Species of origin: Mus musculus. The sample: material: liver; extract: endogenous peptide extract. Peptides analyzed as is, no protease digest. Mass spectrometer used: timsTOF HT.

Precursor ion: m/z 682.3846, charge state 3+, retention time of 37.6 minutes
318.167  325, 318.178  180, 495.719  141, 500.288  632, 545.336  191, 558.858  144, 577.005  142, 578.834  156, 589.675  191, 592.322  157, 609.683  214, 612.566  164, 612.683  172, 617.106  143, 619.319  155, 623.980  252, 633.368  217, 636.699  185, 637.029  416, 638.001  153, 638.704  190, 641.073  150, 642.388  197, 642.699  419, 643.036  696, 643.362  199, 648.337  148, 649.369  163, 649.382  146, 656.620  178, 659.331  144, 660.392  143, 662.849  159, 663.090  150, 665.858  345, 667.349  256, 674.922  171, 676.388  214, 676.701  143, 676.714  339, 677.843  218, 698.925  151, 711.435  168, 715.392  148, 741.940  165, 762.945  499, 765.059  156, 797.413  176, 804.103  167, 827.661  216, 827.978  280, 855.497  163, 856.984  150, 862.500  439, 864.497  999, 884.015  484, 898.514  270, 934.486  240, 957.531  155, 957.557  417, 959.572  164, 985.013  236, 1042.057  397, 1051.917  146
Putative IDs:
1) MFLEQLRKHFGIKVPTT, probability 0.99
PTMs: none
Elemental formula: C95H153N25O23S
Calculated mass: 2044.1292 Da
Precursor mass error: +1.4 ppm
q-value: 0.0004
Taxon: Mus musculus
Precursor neutral mass: 2044.132 Da
Stretches of unproven order: L3-E4, R7-K8, G11-I12, K13-V14, P15-T17
Explained peaks:
- 318.167: y3
- 500.288: y9 2+
- 545.336: y5
- 592.322: b9 2+
- 633.368: y11-H2O 2+
- 638.704: y16 3+
- 642.388: y11 2+
- 665.858: b10 2+
- 676.388: p-H2O 3+
- 676.714: p-NH3 3+
- 698.925: y12 2+
- 762.945: y13 2+
- 855.497: b14-H2O 2+
- 862.500: y8
- 864.497: b14 2+
- 884.015: y15 2+
- 957.557: y16 2+